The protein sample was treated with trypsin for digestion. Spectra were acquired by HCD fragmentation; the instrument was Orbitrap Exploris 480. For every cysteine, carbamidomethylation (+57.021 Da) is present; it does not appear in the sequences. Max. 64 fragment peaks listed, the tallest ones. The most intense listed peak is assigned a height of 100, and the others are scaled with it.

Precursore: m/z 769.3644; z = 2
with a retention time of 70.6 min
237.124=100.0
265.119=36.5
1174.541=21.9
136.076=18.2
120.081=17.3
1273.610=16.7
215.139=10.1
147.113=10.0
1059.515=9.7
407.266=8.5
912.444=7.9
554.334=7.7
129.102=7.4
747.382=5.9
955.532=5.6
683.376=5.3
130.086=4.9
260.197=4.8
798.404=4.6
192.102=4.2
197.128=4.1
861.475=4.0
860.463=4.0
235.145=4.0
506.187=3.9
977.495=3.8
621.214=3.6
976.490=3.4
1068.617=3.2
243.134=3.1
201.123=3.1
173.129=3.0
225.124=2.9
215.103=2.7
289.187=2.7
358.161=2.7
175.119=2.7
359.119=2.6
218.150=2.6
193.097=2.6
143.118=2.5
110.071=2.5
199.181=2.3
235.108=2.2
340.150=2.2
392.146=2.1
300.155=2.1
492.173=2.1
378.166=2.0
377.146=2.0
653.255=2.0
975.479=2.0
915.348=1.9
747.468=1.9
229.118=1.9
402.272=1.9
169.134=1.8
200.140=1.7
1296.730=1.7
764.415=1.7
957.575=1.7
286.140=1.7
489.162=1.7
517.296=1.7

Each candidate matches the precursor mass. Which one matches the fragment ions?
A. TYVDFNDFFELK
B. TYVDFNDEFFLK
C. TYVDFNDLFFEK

Candidate B: TYVDFNDEFFLK. Matched b and y ions: 9 for A, 11 for B and 8 for C.

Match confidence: very high, 99%
Marked peaks:
y1	147.11
y2	260.20
y3	407.27
y4	554.33
y5	683.38
y6	798.40
y7	912.44
y8	1059.52
y9	1174.54
y10	1273.61
b2	265.12
y1-H2O	129.10
y1-NH3	130.09
a2	237.12
internal-VD	215.10
internal-NDE	359.12
internal-DFN	377.15
internal-YVD	378.17
internal-DEF	392.15
internal-DFND	492.17
internal-FNDE	506.19
immonium F	120.08
immonium Y	136.08